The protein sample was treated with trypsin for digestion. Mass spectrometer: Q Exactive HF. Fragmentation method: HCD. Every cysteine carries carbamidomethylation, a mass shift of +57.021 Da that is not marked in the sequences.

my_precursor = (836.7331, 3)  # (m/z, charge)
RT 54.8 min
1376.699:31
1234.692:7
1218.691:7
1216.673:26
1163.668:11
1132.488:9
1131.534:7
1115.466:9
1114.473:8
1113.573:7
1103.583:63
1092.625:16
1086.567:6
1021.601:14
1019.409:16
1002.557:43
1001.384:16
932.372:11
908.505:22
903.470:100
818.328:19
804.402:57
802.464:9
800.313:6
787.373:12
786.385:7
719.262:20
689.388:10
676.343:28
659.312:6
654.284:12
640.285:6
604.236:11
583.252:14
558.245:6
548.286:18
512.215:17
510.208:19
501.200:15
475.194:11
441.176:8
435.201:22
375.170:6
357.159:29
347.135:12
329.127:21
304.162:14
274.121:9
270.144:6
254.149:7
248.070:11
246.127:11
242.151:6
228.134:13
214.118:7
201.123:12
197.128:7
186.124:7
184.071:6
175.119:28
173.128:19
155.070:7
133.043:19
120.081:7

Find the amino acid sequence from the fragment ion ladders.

From precursor m/z 836.7331 and charge 3+, the neutral mass comes to 2507.177 Da.

The y series goes from the C-terminus, and its starting value is water plus a proton (19.018):
y1 175.119: +156.101 = R
y2 304.162: +129.043 = E
y3 435.201: +131.039 = M
y4 548.286: +113.085 = L/I
y5 676.343: +128.057 = Q
y6 804.402: +128.059 = Q
y7 903.470: +99.068 = V
y8 1002.557: +99.087 = V
y10 1216.673: +214.116 = a gap that could be L/I + T
y11 1376.699: +160.026 = C(+57.02)
Between the last y ion and the whole peptide (MH+): 1131.49 = a gap (residues unknown)

b series, N-terminal residue first, counted from a proton (1.007):
b2 248.070: +247.063 = a gap that could be C(+57.02) + S
b3 347.135: +99.065 = V
b4 475.194: +128.059 = Q
b5 604.236: +129.042 = E
b6 719.262: +115.026 = D
b7 818.328: +99.066 = V
b8 932.372: +114.044 = N
b9 1019.409: +87.037 = S
b10 1132.488: +113.079 = L/I

From these steps alone: {247.063}VQEDVNSLC{214.116}VVQQLMER. Read L as L or I.

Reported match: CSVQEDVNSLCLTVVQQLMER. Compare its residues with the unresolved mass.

Gap 247.063 -> C[Carbamidomethyl]S (247.063)
Gap 214.116 -> LT (214.132)
The whole peptide comes to 2507.182 Da, against 2507.177 measured.

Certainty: confident
Fragment ions: 133.043: a1; 173.128: SL-CO internal; 175.119: y1; 186.124: VN-CO internal; 201.123: SL internal; 214.118: VN internal; 228.134: VQ internal; 242.151: QL internal; 246.127: LC-CO internal; 248.070: b2; 274.121: LC internal; 304.162: y2; 329.127: b3-H2O; 347.135: b3; 357.159: CLT-H2O internal; 375.170: CLT internal; 435.201: y3; 475.194: b4; 548.286: y4; 604.236: b5; 659.312: y5-NH3; 676.343: y5; 719.262: b6; 786.385: y6-H2O; 787.373: y6-NH3; 800.313: b7-H2O; 804.402: y6; 818.328: b7; 903.470: y7; 932.372: b8; 1001.384: b9-H2O; 1002.557: y8; 1019.409: b9; 1086.567: y9-NH3; 1103.583: y9; 1114.473: b10-H2O; 1115.466: b10-NH3; 1132.488: b10; 1216.673: y10; 1376.699: y11